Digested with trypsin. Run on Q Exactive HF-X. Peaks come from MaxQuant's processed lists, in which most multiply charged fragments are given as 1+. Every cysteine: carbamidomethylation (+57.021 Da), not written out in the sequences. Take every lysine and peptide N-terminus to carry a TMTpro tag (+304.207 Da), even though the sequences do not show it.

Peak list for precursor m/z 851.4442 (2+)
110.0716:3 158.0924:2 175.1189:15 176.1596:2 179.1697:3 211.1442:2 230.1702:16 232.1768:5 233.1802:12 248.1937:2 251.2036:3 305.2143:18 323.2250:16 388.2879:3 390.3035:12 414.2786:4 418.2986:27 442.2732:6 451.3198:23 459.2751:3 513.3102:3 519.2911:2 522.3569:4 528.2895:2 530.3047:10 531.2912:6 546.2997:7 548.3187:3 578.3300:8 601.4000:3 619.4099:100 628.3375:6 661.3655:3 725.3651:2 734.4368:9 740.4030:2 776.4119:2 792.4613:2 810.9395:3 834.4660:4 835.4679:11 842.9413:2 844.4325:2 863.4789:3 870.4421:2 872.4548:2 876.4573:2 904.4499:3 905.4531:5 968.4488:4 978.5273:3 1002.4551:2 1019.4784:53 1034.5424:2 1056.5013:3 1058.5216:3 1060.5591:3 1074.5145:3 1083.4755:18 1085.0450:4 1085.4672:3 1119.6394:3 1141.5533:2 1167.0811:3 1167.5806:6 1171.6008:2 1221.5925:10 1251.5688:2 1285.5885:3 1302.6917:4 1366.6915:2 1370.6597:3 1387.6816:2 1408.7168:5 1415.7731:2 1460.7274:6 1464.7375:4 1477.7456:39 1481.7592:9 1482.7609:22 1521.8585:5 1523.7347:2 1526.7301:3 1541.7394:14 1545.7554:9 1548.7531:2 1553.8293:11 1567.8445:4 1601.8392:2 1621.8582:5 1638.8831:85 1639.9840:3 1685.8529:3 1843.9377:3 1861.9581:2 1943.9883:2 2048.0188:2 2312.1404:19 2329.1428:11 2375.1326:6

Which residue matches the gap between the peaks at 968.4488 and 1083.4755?
Here the gap is 115.0267, a match for aspartate (D) with its residue mass of 115.0269.

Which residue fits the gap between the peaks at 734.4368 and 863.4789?
The difference is 129.0421, which corresponds to glutamate (E), residue mass 129.0426.

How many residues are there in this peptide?
9 residues in total.

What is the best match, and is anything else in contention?
ICM(+15.99)NEDPAK
Certainty: almost certain, 99%

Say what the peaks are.
y3 619.4099, b6-CH4SO 1019.4784, b1 418.2986, y1 451.3198, b6 1083.4755, intact tag 305.2143, a1 390.3035, y4 734.4368, b2 578.3300, y2 522.3569, b5 968.4488, b5-CH4SO 904.4499, y3-H2O 601.4000, y7-CH4SO 1060.5591, y5 863.4789, b3-CH4SO 661.3655, b3 725.3651, b8 1251.5688

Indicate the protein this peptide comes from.
Scaffold protein ILK (ILK, A0A9F2R9U8), residues 394 to 402.